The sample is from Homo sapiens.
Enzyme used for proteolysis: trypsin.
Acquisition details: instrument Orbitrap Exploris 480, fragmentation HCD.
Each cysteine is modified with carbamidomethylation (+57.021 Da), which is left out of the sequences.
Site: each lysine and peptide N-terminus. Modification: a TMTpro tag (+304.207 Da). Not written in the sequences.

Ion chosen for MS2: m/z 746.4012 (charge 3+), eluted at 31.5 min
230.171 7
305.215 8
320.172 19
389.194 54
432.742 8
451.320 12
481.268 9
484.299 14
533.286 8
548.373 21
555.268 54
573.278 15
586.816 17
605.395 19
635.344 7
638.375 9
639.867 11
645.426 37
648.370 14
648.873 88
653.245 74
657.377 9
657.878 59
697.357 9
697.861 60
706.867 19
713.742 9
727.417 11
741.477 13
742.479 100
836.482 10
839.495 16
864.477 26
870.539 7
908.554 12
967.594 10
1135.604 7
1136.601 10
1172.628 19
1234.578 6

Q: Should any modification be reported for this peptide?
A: The answer is yes: phosphorylation on S11.

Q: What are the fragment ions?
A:
451.320 → y1 +K
605.395 → y3 +PG
533.286 → y7 2+
727.417 → b3 +RHE
864.477 → b4 +H
432.742 → b4 2+
481.268 → b5 2+ +P
1172.628 → b7 +PN
586.816 → b7 2+
635.344 → b8 2+ +P
870.539 → y6-H3PO4
967.594 → y7-H3PO4
484.299 → y7-H3PO4 2+
638.375 → y10-H3PO4 2+
836.482 → a4
713.742 → prec-H3PO4 3+
305.215 → whole tag

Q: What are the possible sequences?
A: RHEHPPNPPVS(ph)PGK (0.95)

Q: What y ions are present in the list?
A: y1, y3 and y7.

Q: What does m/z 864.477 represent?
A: For m/z 864.477, the assignment is b4: the first 4 residues (RHEH), charge 1+.

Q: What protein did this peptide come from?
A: Activating transcription factor 7-interacting protein 1 (ATF7IP, Q6VMQ6), residues 663 to 676.